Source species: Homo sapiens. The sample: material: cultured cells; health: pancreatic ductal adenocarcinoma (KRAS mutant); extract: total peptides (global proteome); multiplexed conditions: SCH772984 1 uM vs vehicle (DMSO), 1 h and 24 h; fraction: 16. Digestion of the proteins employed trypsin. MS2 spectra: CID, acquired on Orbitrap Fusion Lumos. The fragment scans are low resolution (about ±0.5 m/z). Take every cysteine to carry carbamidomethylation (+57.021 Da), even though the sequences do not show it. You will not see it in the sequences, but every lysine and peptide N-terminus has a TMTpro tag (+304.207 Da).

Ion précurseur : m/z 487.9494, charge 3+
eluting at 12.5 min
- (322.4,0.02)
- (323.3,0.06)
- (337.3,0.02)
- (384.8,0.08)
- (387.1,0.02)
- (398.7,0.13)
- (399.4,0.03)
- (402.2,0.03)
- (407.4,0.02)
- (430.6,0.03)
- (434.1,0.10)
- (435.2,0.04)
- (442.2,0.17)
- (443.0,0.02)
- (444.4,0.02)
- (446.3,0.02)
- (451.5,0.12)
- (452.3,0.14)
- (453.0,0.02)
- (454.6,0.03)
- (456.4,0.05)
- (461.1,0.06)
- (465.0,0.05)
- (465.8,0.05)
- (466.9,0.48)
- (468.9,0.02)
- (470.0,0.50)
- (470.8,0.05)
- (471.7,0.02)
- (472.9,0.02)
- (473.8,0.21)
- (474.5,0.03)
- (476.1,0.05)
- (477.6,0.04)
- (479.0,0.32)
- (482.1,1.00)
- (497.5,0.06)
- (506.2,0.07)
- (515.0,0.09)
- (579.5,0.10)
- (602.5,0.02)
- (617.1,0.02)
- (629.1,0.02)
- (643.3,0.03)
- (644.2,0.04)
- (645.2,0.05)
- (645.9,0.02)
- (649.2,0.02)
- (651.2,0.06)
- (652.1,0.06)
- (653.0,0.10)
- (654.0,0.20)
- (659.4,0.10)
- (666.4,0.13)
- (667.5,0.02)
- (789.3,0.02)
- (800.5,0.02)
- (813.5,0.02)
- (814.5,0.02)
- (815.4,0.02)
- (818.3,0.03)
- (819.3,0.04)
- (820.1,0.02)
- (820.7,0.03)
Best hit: EPAGHSQK
Confidence in the match: confident
PTMs: only the fixed ones
Theoretical neutral mass: 1460.8233 Da
Precursor mass error: +2.1 ppm
Bond coverage: 6 of 7
From protein: Protein RRP5 homolog (PDCD11, Q14690)
Location: 621-628
Organism: Homo sapiens
Observed mass: 1460.826 Da
Peak identities:
- (322.4,0.02) <unknown>
- (323.3,0.06) <unknown>
- (337.3,0.02) <unknown>
- (384.8,0.08) <unknown>
- (387.1,0.02) <unknown>
- (398.7,0.13) <b5²⁺>
- (399.4,0.03) <unknown>
- (402.2,0.03) <unknown>
- (407.4,0.02) <unknown>
- (430.6,0.03) <unknown>
- (434.1,0.10) <unknown>
- (435.2,0.04) <unknown>
- (442.2,0.17) <b6²⁺>
- (443.0,0.02) <unknown>
- (444.4,0.02) <unknown>
- (446.3,0.02) <unknown>
- (451.5,0.12) <y1>
- (452.3,0.14) <unknown>
- (453.0,0.02) <unknown>
- (454.6,0.03) <unknown>
- (456.4,0.05) <unknown>
- (461.1,0.06) <unknown>
- (465.0,0.05) <unknown>
- (465.8,0.05) <unknown>
- (466.9,0.48) <unknown>
- (468.9,0.02) <unknown>
- (470.0,0.50) <unknown>
- (470.8,0.05) <unknown>
- (471.7,0.02) <unknown>
- (472.9,0.02) <unknown>
- (473.8,0.21) <unknown>
- (474.5,0.03) <unknown>
- (476.1,0.05) <unknown>
- (477.6,0.04) <unknown>
- (479.0,0.32) <unknown>
- (482.1,1.00) <parent-H2O³⁺>
- (497.5,0.06) <unknown>
- (506.2,0.07) <unknown>
- (515.0,0.09) <y7²⁺>
- (579.5,0.10) <y2>
- (602.5,0.02) <b3>
- (617.1,0.02) <unknown>
- (629.1,0.02) <unknown>
- (643.3,0.03) <unknown>
- (644.2,0.04) <unknown>
- (645.2,0.05) <unknown>
- (645.9,0.02) <unknown>
- (649.2,0.02) <unknown>
- (651.2,0.06) <unknown>
- (652.1,0.06) <unknown>
- (653.0,0.10) <unknown>
- (654.0,0.20) <unknown>
- (659.4,0.10) <b4>
- (666.4,0.13) <y3>
- (667.5,0.02) <y3 13C>
- (789.3,0.02) <unknown>
- (800.5,0.02) <unknown>
- (813.5,0.02) <unknown>
- (814.5,0.02) <unknown>
- (815.4,0.02) <unknown>
- (818.3,0.03) <unknown>
- (819.3,0.04) <unknown>
- (820.1,0.02) <unknown>
- (820.7,0.03) <unknown>